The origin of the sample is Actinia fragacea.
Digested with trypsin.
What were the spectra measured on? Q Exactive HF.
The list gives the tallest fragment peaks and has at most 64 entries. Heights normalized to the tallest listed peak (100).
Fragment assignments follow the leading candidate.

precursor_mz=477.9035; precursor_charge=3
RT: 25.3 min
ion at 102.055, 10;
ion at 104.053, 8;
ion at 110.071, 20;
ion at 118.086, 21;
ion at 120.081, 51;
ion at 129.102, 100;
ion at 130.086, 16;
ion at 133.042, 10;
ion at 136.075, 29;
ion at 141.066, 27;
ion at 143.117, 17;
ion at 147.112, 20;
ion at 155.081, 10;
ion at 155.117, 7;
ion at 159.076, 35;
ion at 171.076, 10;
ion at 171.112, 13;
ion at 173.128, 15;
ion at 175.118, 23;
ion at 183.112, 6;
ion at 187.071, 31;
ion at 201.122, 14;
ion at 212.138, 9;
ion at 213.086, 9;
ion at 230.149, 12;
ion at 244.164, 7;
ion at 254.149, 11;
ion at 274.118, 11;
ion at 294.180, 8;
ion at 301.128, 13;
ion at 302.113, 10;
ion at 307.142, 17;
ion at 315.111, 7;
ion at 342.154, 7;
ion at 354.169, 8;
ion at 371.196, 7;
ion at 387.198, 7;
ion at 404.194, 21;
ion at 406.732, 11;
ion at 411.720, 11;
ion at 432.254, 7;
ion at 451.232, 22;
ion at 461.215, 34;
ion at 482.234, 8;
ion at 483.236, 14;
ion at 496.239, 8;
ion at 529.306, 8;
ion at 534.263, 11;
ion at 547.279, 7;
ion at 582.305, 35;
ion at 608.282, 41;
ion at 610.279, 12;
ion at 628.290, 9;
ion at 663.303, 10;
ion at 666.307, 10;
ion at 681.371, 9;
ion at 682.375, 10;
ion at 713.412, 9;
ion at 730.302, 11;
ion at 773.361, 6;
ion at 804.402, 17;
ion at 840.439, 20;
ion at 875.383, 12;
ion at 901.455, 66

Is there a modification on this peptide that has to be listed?
Yes, record carbamidomethylation on C12.

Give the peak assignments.
  147.112 y1 +K
  307.142 y2 +C[Carbamidomethyl]
  404.194 y3 +P
  461.215 y4 +G
  608.282 y5 +F
  804.402 y7 +PV
  901.455 y8 +P
  451.232 y8^2
  187.071 b2 +AD
  628.290 b6
  129.102 y1-H2O
  130.086 y1-NH3
  610.279 b6-H2O
  354.169 b7-H2O^2
  159.076 a2
  294.180 int(PPV)
  315.111 int(GPC[Carbamidomethyl])
  120.081 imm. F
  133.042 imm. C(cam)

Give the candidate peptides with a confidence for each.
ADDTKPPVFGPC[Carbamidomethyl]K, confident

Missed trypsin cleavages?
Missed sites: 0.

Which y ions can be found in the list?
y1, y2, y3, y4, y5, y7 and y8.